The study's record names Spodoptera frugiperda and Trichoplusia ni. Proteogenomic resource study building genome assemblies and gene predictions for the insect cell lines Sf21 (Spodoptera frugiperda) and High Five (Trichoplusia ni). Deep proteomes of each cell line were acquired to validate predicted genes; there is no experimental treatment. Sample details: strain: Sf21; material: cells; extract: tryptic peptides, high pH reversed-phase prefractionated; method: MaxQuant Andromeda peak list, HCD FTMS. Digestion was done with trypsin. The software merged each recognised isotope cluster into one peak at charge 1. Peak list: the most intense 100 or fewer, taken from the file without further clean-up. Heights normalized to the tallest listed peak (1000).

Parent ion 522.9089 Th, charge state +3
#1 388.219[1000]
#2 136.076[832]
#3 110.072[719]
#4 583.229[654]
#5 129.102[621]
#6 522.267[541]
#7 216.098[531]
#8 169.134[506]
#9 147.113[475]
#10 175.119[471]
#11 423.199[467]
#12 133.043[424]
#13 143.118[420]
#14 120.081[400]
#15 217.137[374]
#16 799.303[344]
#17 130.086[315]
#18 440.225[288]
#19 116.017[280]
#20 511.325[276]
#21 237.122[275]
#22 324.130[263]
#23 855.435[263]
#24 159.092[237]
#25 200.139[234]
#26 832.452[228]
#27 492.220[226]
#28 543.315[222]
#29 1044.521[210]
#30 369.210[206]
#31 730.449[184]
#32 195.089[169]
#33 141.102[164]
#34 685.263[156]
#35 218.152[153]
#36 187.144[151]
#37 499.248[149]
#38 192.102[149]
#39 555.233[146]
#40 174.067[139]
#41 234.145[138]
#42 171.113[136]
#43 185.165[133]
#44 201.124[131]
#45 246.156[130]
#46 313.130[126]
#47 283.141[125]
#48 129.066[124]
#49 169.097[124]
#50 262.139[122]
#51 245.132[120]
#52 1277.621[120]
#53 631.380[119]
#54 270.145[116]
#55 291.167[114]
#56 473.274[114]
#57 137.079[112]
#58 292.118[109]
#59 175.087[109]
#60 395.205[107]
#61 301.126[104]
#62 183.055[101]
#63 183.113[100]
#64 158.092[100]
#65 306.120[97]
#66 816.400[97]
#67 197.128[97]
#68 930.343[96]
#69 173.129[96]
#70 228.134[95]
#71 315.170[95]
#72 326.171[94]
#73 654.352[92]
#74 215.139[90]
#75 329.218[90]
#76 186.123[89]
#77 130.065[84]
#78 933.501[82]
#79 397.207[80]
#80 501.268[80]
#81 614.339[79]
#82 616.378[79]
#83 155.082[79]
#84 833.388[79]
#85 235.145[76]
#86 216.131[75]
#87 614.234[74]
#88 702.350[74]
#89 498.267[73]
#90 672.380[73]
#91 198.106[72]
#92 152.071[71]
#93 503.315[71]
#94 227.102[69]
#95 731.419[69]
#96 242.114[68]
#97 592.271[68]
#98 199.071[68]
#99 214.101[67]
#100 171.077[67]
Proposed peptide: HGEVC[+57.0215]PANWQPGSK
How sure: 0.99
Modifications: carbamidomethylation on C5
Precursor mass error: +0.2 ppm
Neutral mass: 1565.705 Da
Interpreted peaks: 110.072 (immonium H); 129.102 (y1-H2O); 130.086 (y1-NH3); 133.043 (immonium C(cam)); 147.113 (y1); 159.092 (immonium W); 195.089 (b2); 234.145 (y2); 242.114 (int. PGS); 283.141 (int. PAN); 291.167 (y3); 292.118 (b5^2+); 306.120 (b3-H2O); 324.130 (b3); 388.219 (y4); 395.205 (a4); 423.199 (b4); 498.267 (y5-H2O); 499.248 (y5-NH3); 555.233 (a5); 583.229 (b5); 816.400 (y7)